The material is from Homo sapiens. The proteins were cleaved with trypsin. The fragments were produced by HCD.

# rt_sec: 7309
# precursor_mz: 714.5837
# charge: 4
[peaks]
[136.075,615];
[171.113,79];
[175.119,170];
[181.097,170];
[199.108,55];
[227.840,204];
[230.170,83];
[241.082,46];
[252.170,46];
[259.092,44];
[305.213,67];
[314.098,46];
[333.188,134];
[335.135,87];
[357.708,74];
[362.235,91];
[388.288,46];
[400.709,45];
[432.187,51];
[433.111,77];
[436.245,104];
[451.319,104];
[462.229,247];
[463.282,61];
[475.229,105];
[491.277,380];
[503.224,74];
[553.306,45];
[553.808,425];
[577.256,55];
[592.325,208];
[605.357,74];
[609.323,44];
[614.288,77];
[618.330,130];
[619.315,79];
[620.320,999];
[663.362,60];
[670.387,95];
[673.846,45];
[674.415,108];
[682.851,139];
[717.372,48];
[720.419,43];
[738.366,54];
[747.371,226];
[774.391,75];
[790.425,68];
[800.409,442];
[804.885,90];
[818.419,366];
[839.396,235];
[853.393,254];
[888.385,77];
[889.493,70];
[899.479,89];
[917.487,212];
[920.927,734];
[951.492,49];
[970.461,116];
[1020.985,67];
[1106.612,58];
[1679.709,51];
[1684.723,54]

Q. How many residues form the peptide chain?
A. It contains 19 residues.

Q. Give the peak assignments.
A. imm Y at 136.075; int PT-CO at 171.113; y1 at 175.119; int PT-H2O at 181.097; int PT at 199.108; int EE-H2O at 241.082; int EE at 259.092; intact tag at 305.213; y3 at 333.188; b1 at 362.235; y4 at 462.229; a2 at 463.282; b2 at 491.277; y7++ at 553.808; y5 at 577.256; a3 at 592.325; y8-H2O++ at 609.323; y8++ at 618.330; b3 at 620.320; y9-H2O++ at 673.846; y9++ at 682.851; b4 at 717.372; y10-H2O++ at 738.366; y10++ at 747.371; a5 at 790.425; b5-H2O at 800.409; y11++ at 804.885; b5 at 818.419; y12-H3PO4++ at 839.396; y12++ at 888.385; a6 at 889.493; b6-H2O at 899.479; b6 at 917.487; y13-H3PO4++ at 920.927; y14-H3PO4++ at 970.461; y15-H3PO4++ at 1020.985; y7 at 1106.612

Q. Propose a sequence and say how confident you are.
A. (tmtpro)-GEEPTVYS(ph)DEEEPK(tmtpro)DESAR
Estimated probability: 99%

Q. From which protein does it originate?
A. Membrane-associated progesterone receptor component 1 (PGRMC1, O00264), residues 174 to 192.

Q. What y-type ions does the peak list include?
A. y1, y3, y4, y5, y7, y8, y9, y10, y11 and y12.

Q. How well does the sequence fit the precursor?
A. The computed m/z is 714.5833; the error is therefore +0.5 ppm.

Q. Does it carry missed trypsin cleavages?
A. Missed cleavage count: 1; located after K14.